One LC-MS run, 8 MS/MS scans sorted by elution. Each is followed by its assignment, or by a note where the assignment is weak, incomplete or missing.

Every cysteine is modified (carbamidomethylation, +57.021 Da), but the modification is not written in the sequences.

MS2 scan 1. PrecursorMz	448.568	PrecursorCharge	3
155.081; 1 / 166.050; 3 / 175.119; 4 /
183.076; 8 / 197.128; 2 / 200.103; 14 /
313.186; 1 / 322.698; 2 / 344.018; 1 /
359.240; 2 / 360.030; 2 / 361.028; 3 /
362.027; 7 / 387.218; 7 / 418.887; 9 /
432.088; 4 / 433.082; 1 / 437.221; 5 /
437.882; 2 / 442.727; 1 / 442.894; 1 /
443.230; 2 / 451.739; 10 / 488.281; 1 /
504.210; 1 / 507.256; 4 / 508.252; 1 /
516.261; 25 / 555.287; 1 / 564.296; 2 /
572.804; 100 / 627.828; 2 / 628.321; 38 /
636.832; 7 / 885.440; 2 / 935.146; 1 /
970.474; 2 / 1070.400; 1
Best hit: AQLEEERELAR [confident]
Elemental formula: C55H94N18O21
Cleavages seen: 9 of 10
Taxon: Ferrimicrobium acidiphilum
Precursor neutral mass: 1342.682 Da
Residues the ladder does not order: L9-A10
Fragment assignments: 175.119 is y(1), 183.076 is b(2)-NH3, 200.103 is b(2), 313.186 is b(3), 322.698 is y(5)++, 359.240 is y(3), 387.218 is y(6)++, 442.727 is y(7)-H2O++, 442.894 is p-NH3+++, 443.230 is y(7)-NH3++, 451.739 is y(7)++, 488.281 is y(4), 507.256 is y(8)-H2O++, 516.261 is y(8)++, 564.296 is y(9)-NH3++, 572.804 is y(9)++, 627.828 is y(10)-H2O++, 628.321 is y(10)-NH3++, 636.832 is y(10)++, 885.440 is y(7)-NH3

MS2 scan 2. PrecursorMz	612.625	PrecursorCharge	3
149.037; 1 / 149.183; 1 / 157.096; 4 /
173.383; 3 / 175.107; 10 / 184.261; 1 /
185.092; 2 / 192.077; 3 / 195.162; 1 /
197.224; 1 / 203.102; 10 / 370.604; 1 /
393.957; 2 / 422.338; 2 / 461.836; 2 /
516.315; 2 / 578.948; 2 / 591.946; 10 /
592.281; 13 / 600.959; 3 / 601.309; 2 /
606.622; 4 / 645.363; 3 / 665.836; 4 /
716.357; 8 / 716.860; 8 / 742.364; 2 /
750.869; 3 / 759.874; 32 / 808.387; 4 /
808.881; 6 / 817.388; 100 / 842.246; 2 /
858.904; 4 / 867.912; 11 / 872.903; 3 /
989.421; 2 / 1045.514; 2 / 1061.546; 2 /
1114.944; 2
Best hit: TTDSTERPSTDEEVLR [confident]
Elemental formula: C73H122N22O33
Cleavages seen: 9 of 15
Taxon: Ferrimicrobium acidiphilum
Precursor neutral mass: 1834.853 Da
Residues the ladder does not order: P8-D11, E13-R16
Fragment assignments: 175.107 is a(2), 185.092 is b(2)-H2O, 203.102 is b(2), 516.315 is y(4), 578.948 is y(15)+++, 601.309 is y(10)++, 606.622 is p-H2O+++, 645.363 is y(5), 665.836 is y(11)++, 716.357 is y(12)++, 716.860 is y(12)++ M+1, 742.364 is y(6)-H2O, 750.869 is y(13)-H2O++, 759.874 is y(13)++, 808.387 is y(14)-H2O++, 808.881 is y(14)-NH3++, 817.388 is y(14)++, 858.904 is y(15)-H2O++, 867.912 is y(15)++, 1045.514 is y(9)

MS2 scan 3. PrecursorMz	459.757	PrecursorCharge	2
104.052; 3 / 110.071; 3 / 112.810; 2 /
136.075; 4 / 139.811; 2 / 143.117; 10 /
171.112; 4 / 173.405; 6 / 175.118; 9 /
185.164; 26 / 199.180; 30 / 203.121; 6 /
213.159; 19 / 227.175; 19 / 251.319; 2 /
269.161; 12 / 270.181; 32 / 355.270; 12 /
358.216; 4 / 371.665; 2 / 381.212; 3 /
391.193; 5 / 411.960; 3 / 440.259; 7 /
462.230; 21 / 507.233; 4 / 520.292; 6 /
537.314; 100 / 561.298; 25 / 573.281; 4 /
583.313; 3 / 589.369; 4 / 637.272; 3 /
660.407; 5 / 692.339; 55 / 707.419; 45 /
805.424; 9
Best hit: LLMVATDR [confident]
Elemental formula: C39H71N11O12S
Cleavages seen: 6 of 7
Taxon: Ferrimicrobium acidiphilum
Precursor neutral mass: 917.499 Da
Residues the ladder does not order: T6-D7
Fragment assignments: 104.052 is imm. M, 175.118 is y(1), 199.180 is a(2), 227.175 is b(2), 358.216 is b(3), 391.193 is y(3), 462.230 is y(4), 561.298 is y(5), 692.339 is y(6), 805.424 is y(7)

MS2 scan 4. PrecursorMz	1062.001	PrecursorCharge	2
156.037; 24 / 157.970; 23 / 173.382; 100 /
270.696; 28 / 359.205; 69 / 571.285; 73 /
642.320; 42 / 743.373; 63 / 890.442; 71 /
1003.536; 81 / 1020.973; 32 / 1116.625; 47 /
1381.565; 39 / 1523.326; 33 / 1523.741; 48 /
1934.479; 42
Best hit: DALGGGEDYELLFTAPDPSR [probable]
Elemental formula: C93H139N23O34
Cleavages seen: 8 of 19
Taxon: Ferrimicrobium acidiphilum
Precursor neutral mass: 2121.987 Da
Residues the ladder does not order: D1-E7, D8-E10, P16-D17, P18-R20
Fragment assignments: 359.205 is y(3), 571.285 is y(5), 642.320 is y(6), 743.373 is y(7), 890.442 is y(8), 1003.536 is y(9), 1116.625 is y(10), 1523.741 is y(13)

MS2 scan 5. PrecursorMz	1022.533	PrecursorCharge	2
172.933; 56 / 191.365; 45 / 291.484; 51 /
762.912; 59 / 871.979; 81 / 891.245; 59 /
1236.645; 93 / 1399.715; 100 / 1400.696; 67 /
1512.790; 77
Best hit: ISSMLLYGDLKDWYLAR [possible]
Precursor neutral mass: 2043.051 Da
Fragment assignments: 1236.645 is y(10), 1399.715 is y(11), 1512.790 is y(12)

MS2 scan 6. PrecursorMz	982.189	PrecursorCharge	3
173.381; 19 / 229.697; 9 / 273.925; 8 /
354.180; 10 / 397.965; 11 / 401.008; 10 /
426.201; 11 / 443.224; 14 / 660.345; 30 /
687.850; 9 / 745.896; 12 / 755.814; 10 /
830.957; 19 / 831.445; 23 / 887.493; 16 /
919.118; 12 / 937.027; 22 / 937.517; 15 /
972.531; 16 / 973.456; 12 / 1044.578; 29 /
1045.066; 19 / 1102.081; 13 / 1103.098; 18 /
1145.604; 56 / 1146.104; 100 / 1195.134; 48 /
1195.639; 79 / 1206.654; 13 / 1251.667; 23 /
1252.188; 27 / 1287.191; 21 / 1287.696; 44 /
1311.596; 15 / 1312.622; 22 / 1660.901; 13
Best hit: ANSVAIVSDGSAVLGLGNIGPHAAIPVMEGK [probable]
Elemental formula: C128H214N36O41S
Cleavages seen: 13 of 30
Taxon: Ferrimicrobium acidiphilum
Precursor neutral mass: 2943.545 Da
Residues the ladder does not order: A1-V4, G10-S11, G15-L16, G17-I19, G20-I25, P26-K31
Fragment assignments: 354.180 is b(4)-H2O, 426.201 is b(5)-NH3, 443.224 is b(5), 660.345 is y(6), 745.896 is y(15)++, 830.957 is y(17)++, 887.493 is y(18)++, 937.027 is y(19)++, 972.531 is y(20)++, 1044.578 is y(22)++, 1102.081 is y(23)++, 1145.604 is y(24)++, 1146.104 is y(24)++ M+1, 1195.134 is y(25)++, 1195.639 is y(25)++ M+1, 1206.654 is y(12), 1251.667 is y(26)++, 1287.191 is y(27)++, 1287.696 is y(27)++ M+1, 1660.901 is y(17)

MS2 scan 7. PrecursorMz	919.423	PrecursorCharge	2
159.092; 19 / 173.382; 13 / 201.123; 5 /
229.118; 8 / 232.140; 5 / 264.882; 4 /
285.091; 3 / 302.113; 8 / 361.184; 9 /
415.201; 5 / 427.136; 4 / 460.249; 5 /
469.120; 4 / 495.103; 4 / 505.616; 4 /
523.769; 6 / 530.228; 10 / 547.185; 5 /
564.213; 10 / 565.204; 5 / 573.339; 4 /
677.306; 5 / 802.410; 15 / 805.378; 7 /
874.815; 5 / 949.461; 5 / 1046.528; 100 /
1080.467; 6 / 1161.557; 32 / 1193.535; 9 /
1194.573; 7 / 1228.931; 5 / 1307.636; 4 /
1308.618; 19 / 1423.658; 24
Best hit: DLWDFDPFGGDIVEGR [confident]
Elemental formula: C84H116N20O27
Cleavages seen: 11 of 15
Taxon: Ferrimicrobium acidiphilum
Precursor neutral mass: 1836.831 Da
Residues the ladder does not order: D1-L2, G9-D11, G15-R16
Fragment assignments: 159.092 is imm. W, 201.123 is a(2), 229.118 is b(2), 232.140 is y(2), 302.113 is WD internal, 361.184 is y(3), 415.201 is b(3), 460.249 is y(4), 523.769 is y(10)++, 530.228 is b(4), 564.213 is WDFD internal, 573.339 is y(5), 677.306 is b(5), 802.410 is y(8), 805.378 is y(14)++, 949.461 is y(9), 1046.528 is y(10), 1161.557 is y(11), 1308.618 is y(12), 1423.658 is y(13)

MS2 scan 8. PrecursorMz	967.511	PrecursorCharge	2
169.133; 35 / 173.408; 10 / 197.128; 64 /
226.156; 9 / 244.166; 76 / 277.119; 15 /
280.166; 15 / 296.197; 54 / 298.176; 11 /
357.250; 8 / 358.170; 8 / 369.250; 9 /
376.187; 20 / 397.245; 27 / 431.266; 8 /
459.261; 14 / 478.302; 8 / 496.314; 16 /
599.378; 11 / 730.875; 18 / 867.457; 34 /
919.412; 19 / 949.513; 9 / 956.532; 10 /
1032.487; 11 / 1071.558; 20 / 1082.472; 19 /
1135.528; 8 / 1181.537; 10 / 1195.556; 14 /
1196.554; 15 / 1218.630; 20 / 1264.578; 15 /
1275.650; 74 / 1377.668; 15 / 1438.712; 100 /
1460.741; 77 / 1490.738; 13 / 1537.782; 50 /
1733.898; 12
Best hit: VTPVVYGFDELDELIPK [confident]
Elemental formula: C91H140N18O28
Cleavages seen: 11 of 16
Taxon: Ferrimicrobium acidiphilum
Precursor neutral mass: 1933.007 Da
Residues the ladder does not order: V1-T2, E10-D12, E13-L14, P16-K17
Fragment assignments: 169.133 is PV-CO internal, 197.128 is PV internal, 226.156 is y(2)-H2O, 244.166 is y(2), 280.166 is b(3)-H2O, 296.197 is PVV internal, 298.176 is b(3), 357.250 is y(3), 369.250 is a(4), 397.245 is b(4), 459.261 is PVVY internal, 478.302 is b(5)-H2O, 496.314 is b(5), 599.378 is y(5), 867.457 is y(15)++, 956.532 is y(8), 1071.558 is y(9), 1218.630 is y(10), 1275.650 is y(11), 1438.712 is y(12), 1537.782 is y(13), 1733.898 is y(15)

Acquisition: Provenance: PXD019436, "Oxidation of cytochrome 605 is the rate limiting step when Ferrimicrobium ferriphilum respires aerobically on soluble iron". The analysed material came from Ferrimicrobium acidiphilum DSM 19497. Recorded for this sample: strain: DSM 19497; material: cells. Proteins were digested with trypsin. Measured on Orbitrap Fusion (HCD).